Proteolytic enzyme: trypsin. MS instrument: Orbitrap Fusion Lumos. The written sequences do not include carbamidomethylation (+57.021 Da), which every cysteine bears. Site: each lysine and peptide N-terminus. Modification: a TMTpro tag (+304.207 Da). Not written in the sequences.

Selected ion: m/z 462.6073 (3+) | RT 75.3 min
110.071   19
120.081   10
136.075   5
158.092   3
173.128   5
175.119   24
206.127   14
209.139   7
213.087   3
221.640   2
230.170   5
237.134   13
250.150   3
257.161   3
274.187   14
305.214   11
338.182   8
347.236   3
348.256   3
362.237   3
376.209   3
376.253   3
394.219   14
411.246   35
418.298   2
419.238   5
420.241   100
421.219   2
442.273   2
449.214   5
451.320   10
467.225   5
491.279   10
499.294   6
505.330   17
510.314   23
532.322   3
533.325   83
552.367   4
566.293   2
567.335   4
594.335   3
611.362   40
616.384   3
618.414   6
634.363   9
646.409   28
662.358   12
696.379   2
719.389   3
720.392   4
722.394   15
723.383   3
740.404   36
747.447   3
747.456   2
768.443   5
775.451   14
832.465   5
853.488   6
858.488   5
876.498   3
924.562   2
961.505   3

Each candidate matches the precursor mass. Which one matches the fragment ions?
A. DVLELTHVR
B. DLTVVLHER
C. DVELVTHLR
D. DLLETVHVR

The answer is DLLETVHVR, option D. Count the b and y ions that match: 5 for A, 5 for B, 2 for C and 13 for D.

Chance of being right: 99%
Peak labels: 175.119 is y1; 274.187 is y2; 411.246 is y3; 206.127 is y3++; 510.314 is y4; 611.362 is y5; 740.404 is y6; 853.488 is y7; 420.241 is b1; 533.325 is b2; 646.409 is b3; 775.451 is b4; 876.498 is b5; 158.092 is y1-NH3; 257.161 is y2-NH3; 394.219 is y3-NH3; 594.335 is y5-NH3; 722.394 is y6-H2O; 723.383 is y6-NH3; 858.488 is b5-H2O; 505.330 is a2; 618.414 is a3; 747.456 is a4; 209.139 is VH-CO internal; 237.134 is VH internal; 338.182 is TVH internal; 467.225 is ETVH internal; 110.071 is immonium H; 305.214 is intact tag